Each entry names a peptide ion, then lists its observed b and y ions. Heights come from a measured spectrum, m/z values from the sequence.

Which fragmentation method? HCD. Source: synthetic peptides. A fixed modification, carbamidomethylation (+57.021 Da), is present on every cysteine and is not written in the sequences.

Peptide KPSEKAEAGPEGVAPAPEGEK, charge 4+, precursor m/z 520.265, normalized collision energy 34
147.113/110 (y1),
157.097/40 (b3^2),
226.155/110 (b2),
280.140/120 (y5^2),
313.187/10 (b3),
333.177/160 (y3),
364.185/580 (y7^2),
375.524/30 (b11^3),
399.703/90 (y8^2),
442.230/50 (b4),
449.735/90 (b9^2),
462.219/50 (y4),
498.261/60 (b10^2),
542.269/20 (y11^2),
559.272/1000 (y5),
562.783/130 (b11^2),
570.325/20 (b5),
591.293/810 (b12^2),
630.309/230 (y6),
640.828/250 (b13^2),
676.346/70 (b14^2),
727.362/740 (y7),
770.404/40 (b7),
798.399/90 (y8),
841.441/40 (b8),
898.463/60 (b9),
1181.580/20 (b12)

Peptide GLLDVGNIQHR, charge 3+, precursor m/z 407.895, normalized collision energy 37
171.113/240 (b2),
175.119/520 (y1),
277.164/20 (y4^2),
312.178/330 (y2),
334.185/40 (y5^2),
362.696/110 (y6^2),
412.230/40 (y7^2),
440.236/440 (y3),
469.744/20 (y8^2),
553.320/260 (y4),
667.363/200 (y5),
724.385/1000 (y6),
823.453/230 (y7),
938.480/170 (y8)

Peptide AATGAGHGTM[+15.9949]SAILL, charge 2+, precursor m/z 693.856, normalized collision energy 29
132.102/70 (y1),
143.081/70 (b2),
244.129/50 (b3),
245.186/1000 (y2),
301.151/20 (b4),
358.270/30 (y3),
372.188/20 (b5),
436.190/100 (b10^2),
479.706/520 (b11^2),
515.225/480 (b12^2),
566.268/90 (b7),
571.767/110 (b13^2),
623.290/30 (b8),
724.337/50 (b9),
871.373/80 (b10),
958.405/100 (b11),
1029.442/980 (b12),
1142.526/980 (b13),
1255.610/40 (b14)

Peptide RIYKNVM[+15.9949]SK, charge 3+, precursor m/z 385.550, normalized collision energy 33
147.113/965 (y1),
234.145/707 (y2),
270.192/811 (b2),
338.200/259 (b5^2),
381.180/552 (y3),
387.735/138 (b6^2),
433.256/1000 (b3),
480.249/345 (y4),
561.351/896 (b4),
594.292/276 (y5),
675.394/155 (b5)

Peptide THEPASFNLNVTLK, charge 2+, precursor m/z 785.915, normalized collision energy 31
147.113/50 (y1),
239.114/1000 (b2),
260.197/40 (y2),
361.245/80 (y3),
368.156/850 (b3),
460.313/30 (y4),
499.241/20 (b9^2),
536.246/20 (b5),
574.356/70 (y5),
602.340/40 (y11^2),
605.796/10 (b11^2),
687.440/40 (y6),
735.391/30 (y13^2),
770.347/10 (b7),
801.483/60 (y7),
884.390/30 (b8),
948.551/40 (y8),
997.474/30 (b9),
1035.583/60 (y9),
1106.620/30 (y10),
1111.517/30 (b10),
1203.673/600 (y11),
1210.585/10 (b11),
1332.716/160 (y12)

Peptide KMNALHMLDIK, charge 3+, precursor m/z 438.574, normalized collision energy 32
147.113/823 (y1),
260.197/1000 (y2),
348.187/333 (b6^2),
374.186/44 (b3),
375.224/89 (y3),
378.707/89 (y6^2),
413.707/111 (b7^2),
445.223/67 (b4),
488.308/133 (y4),
527.762/244 (b9^2),
558.307/200 (b5),
593.310/67 (y10^2),
619.348/356 (y5),
695.366/222 (b6),
756.407/200 (y6),
826.406/44 (b7),
869.491/44 (y7),
940.528/44 (y8),
1054.517/44 (b9)

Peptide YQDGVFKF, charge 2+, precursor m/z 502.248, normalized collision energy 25
166.086/460 (y1),
292.129/480 (b2),
294.181/200 (y2),
407.156/110 (b3),
419.708/40 (b7^2),
420.716/70 (y7^2),
441.250/150 (y3),
563.246/70 (b5),
597.340/170 (y5),
710.314/80 (b6),
712.366/1000 (y6),
838.409/80 (b7),
840.425/440 (y7)

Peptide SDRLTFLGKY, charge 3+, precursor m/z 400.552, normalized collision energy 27
182.081/100 (y1),
203.066/30 (b2),
240.644/180 (y4^2),
287.153/150 (b5^2),
310.176/240 (y2),
314.179/70 (y5^2),
359.167/260 (b3),
360.687/40 (b6^2),
367.198/1000 (y3),
472.251/260 (b4),
480.282/790 (y4),
499.295/50 (y8^2),
509.788/20 (b9^2),
556.809/90 (y9^2),
573.299/800 (b5),
627.350/290 (y5),
720.367/640 (b6),
728.398/20 (y6),
833.452/20 (b7)

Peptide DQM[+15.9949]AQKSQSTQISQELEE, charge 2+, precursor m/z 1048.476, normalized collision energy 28
148.060/100 (y1),
244.093/380 (b2),
277.103/370 (y2),
390.187/360 (y3),
391.128/640 (b3),
462.165/410 (b4),
510.724/50 (b9^2),
519.230/310 (y4),
561.248/30 (b10^2),
590.224/520 (b5),
625.278/510 (b11^2),
647.288/200 (y5),
681.820/490 (b12^2),
718.319/180 (b6),
725.336/160 (b13^2),
734.320/350 (y6),
789.365/140 (b14^2),
805.351/280 (b7),
847.404/120 (y7),
853.886/1000 (b15^2),
910.428/100 (b16^2),
933.409/530 (b8),
974.949/20 (b17^2),
975.463/90 (y8),
1020.441/250 (b9),
1076.511/40 (y9),
1121.489/230 (b10),
1249.548/440 (b11),
1362.632/830 (b12),
1378.633/30 (y12),
1449.664/190 (b13),
1506.728/120 (y13),
1577.722/110 (b14),
1634.787/30 (y14),
1705.824/60 (y15),
1706.765/130 (b15)

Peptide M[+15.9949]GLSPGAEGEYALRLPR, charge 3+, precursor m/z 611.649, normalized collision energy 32
175.119/20 (y1),
205.064/200 (b2),
272.172/20 (y2),
318.148/220 (b3),
385.256/20 (y3),
405.180/60 (b4),
444.774/30 (y7^2),
537.806/90 (y9^2),
602.328/40 (y10^2),
637.846/30 (y11^2),
666.357/140 (y12^2),
714.883/1000 (y13^2),
758.399/730 (y14^2),
814.941/80 (y15^2),
843.452/90 (y16^2)

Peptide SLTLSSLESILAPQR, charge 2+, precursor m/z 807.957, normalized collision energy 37
175.119/260 (y1),
201.123/540 (b2),
302.171/520 (b3),
303.178/70 (y2),
400.230/1000 (y3),
415.255/50 (b4),
471.267/810 (y4),
502.287/60 (b5),
584.352/560 (y5),
589.319/30 (b6),
697.436/230 (y6),
702.403/20 (b7),
784.468/720 (y7),
913.510/800 (y8),
918.478/10 (b9),
1026.594/400 (y9),
1113.626/640 (y10),
1200.658/940 (y11),
1313.742/200 (y12),
1414.790/140 (y13)

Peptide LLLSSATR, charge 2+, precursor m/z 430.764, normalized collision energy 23
227.175/520 (b2),
317.680/80 (y6^2),
340.259/70 (b3),
347.204/20 (y3),
374.222/20 (y7^2),
427.292/20 (b4),
434.236/100 (y4),
521.268/400 (y5),
634.352/1000 (y6),
747.436/80 (y7)

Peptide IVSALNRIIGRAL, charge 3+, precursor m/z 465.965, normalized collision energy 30
213.160/60 (b2),
416.262/10 (y4),
513.333/30 (y9^2),
529.346/10 (y5),
548.851/50 (y10^2),
592.367/1000 (y11^2),
632.896/30 (b12^2),
641.901/230 (y12^2)

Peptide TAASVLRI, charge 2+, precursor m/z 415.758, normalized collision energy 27
173.092/430 (b2),
244.129/60 (b3),
288.203/30 (y2),
401.287/110 (y3),
500.355/130 (y4),
587.388/400 (y5),
658.425/1000 (y6),
729.462/130 (y7)